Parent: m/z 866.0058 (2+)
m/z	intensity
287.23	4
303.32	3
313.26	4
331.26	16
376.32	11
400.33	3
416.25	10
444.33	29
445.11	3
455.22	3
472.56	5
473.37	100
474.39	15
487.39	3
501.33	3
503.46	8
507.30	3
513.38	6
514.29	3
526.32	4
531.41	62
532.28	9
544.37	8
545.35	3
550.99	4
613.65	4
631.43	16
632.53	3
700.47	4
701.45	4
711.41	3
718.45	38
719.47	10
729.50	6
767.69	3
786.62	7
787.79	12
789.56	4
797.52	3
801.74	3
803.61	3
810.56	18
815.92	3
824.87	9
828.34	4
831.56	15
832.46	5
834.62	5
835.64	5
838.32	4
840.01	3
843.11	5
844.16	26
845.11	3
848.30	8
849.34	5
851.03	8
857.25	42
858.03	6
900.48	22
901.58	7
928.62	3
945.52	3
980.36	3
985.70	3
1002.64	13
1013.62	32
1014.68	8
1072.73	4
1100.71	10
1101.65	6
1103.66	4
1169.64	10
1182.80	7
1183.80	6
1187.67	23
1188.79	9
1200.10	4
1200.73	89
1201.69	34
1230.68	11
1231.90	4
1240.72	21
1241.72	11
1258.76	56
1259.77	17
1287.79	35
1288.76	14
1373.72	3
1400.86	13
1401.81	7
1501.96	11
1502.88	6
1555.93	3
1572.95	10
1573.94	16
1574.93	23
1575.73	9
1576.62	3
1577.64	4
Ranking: {"[+229.1629]-TLSPTGNISSAPK[+229.1629]": "almost certain, 99%"}
PTMs: a TMT 6/10/11-plex tag on the N-terminus and a TMT 6/10/11-plex tag on K13
Formula: C70[13C]8H133N17[15N]2O24
Mass error: -0.5 ppm
Bond coverage: 12 of 12
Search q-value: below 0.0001
Protein match: SUN domain-containing protein 1 (SUN1, O94901)
Organism: Homo sapiens
Observed mass: 1729.997 Da
Assignments:
mz,ion
303.32,a1
331.26,b1
376.32,y1
416.25,a2 or y6(2+)
444.33,b2
473.37,y2
474.39,y2 iso1
503.46,a3
513.38,b3-H2O
526.32,y3-H2O
531.41,b3
532.28,b3 iso1
544.37,y3
545.35,y3 iso1
631.43,y4
632.53,y4 iso1
700.47,y5-H2O
711.41,b5-H2O
718.45,y5
719.47,y5 iso1
729.50,b5
786.62,b6
831.56,y6
832.46,y6 iso1
857.25,p-H2O(2+)
900.48,b7
901.58,b7 iso1
928.62,y7-NH3
945.52,y7
1002.64,y8
1013.62,b8
1014.68,b8 iso1
1100.71,b9
1101.65,b9 iso1
1103.66,y9
1169.64,b10-H2O
1182.80,y10-H2O
1183.80,y10-H2O iso1
1187.67,b10
1188.79,b10 iso1
1200.73,y10
1201.69,y10 iso1
1230.68,a11
1240.72,b11-H2O
1258.76,b11
1259.77,b11 iso1
1287.79,y11
1288.76,y11 iso1
1400.86,y12
1401.81,y12 iso1

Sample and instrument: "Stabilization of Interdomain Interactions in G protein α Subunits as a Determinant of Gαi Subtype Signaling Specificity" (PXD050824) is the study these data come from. Source species: Homo sapiens. Protease for the digest: trypsin. Instrument = Orbitrap Fusion; fragmentation = CID. Fragment masses are of low resolution, good to about 0.5 m/z.